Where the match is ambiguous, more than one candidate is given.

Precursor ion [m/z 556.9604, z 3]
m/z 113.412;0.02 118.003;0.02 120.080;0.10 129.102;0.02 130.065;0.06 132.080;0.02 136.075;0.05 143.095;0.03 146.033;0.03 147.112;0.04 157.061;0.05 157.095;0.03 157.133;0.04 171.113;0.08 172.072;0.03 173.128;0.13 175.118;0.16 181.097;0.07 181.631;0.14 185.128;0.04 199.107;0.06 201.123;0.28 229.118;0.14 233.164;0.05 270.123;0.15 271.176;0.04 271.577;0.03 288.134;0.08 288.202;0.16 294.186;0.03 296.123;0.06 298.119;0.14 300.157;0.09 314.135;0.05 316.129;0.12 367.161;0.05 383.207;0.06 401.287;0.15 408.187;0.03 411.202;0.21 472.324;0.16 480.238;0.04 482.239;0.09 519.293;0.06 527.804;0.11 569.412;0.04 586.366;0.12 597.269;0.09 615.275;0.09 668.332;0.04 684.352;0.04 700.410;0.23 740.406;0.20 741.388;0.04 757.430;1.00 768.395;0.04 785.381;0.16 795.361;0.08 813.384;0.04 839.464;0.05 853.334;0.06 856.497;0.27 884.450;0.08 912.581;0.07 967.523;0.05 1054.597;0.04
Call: EWLADPTVGNNAIIR
Confidence: 99%
Other possibilities: none close
Mods: none
Molecular formula: C74H117N21O23
Monoisotopic mass: 1667.8631 Da
Error: -2.2 ppm
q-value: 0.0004
Source protein: Coatomer subunit epsilon-1 (At1g30630, Q9SA78)
Location: 96-110
Explained peaks: 129.102 (internal VG-CO), 157.095 (internal VG), 157.133 (internal LA-CO), 171.113 (internal PT-CO), 172.072 (internal GN), 173.128 (internal TV-CO), 175.118 (y1), 181.097 (internal PT-H2O), 185.128 (internal LA), 199.107 (internal PT), 201.123 (internal TV), 271.176 (y2-NH3), 288.134 (a2), 288.202 (y2), 296.123 (internal DPT-H2O), 298.119 (b2-H2O), 300.157 (internal LAD), 314.135 (internal DPT), 316.129 (b2), 401.287 (y3), 411.202 (b3-H2O), 472.324 (y4), 482.239 (b4-H2O), 519.293 (y10-NH3 2+), 527.804 (y10 2+), 586.366 (y5), 597.269 (b5-H2O), 615.275 (b5), 700.410 (y6), 740.406 (y7-NH3), 757.430 (y7), 785.381 (a7), 795.361 (b7-H2O), 813.384 (b7), 839.464 (y8-NH3), 856.497 (y8), 1054.597 (y10)

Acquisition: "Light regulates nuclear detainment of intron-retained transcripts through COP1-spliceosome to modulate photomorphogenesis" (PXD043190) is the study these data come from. The sample analysed here came from Arabidopsis thaliana. The sample: genotype: DCS3 overexpression (HA tag); treatment: immunoprecipitation bait DCS3 (HA tag). Proteins were digested with trypsin. Fragmentation was carried out by HCD, with Orbitrap Fusion as the instrument.